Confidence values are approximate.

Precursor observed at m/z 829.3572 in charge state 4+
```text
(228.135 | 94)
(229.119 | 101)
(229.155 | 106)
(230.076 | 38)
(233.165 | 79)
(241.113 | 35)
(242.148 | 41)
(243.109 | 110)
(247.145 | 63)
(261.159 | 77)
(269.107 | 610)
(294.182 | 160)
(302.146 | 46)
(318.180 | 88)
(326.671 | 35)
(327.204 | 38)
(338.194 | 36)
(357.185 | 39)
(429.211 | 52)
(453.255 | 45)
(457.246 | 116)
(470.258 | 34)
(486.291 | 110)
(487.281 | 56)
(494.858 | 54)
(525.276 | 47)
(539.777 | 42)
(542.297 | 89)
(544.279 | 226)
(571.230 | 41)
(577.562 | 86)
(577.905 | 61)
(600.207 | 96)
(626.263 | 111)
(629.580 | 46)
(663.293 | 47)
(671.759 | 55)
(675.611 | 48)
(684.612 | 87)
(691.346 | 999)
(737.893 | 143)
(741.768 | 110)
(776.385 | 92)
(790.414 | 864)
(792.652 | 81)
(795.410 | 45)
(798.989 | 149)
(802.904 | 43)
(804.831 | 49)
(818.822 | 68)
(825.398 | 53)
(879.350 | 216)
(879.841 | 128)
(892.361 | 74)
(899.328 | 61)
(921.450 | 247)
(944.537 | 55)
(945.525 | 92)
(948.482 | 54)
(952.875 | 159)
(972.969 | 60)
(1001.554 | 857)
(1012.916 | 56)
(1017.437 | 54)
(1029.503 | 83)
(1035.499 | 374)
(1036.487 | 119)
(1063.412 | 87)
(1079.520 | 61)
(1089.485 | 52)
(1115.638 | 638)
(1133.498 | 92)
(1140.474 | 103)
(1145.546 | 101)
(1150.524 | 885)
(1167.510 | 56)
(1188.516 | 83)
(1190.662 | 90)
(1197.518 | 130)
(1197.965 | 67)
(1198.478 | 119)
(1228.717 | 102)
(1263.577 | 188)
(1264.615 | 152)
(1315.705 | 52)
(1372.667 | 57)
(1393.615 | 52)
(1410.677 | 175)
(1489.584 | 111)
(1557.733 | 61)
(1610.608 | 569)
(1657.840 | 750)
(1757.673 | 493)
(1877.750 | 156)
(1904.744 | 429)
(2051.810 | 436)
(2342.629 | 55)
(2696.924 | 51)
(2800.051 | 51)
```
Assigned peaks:
mz,ion
229.119,internal LD
230.076,internal DN
233.165,internal FL-28
241.113,a2
247.145,internal VF
261.159,internal FL
269.107,b2
294.182,y2
457.246,y3
494.858,b12^3
544.279,y4
600.207,b5
684.612,b16^3
691.346,y5
790.414,y6
879.350,b14^2
899.328,b8
921.450,y7
952.875,b15^2
1035.499,y8
1133.498,y9-17
1140.474,b18^2
1150.524,y9
1410.677,y11
1557.733,y12
1610.608,b13
1757.673,b14
1904.744,b15
2051.810,b16
Candidate: MHSEDSPDH(+57.02)HDHQFFFLDNMVFSYFK
How sure: 25%
Lower-ranked matches: MHSEDSPDHH(+57.02)DHQFFFLDNMVFSYFK, 20%; MHSEDSPDHHDH(+57.02)QFFFLDNMVFSYFK, 20%; other, 35%
These differ only in where the modification sits.
Precursor neutral mass: 3313.400 Da

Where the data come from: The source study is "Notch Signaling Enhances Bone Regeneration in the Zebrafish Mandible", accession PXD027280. The sample material stems from Danio rerio. Sample details: material: regenerating mandible tissue. Cleaved with trypsin. Measured on Q Exactive HF. Note that fragments of known charge are reported as if singly charged.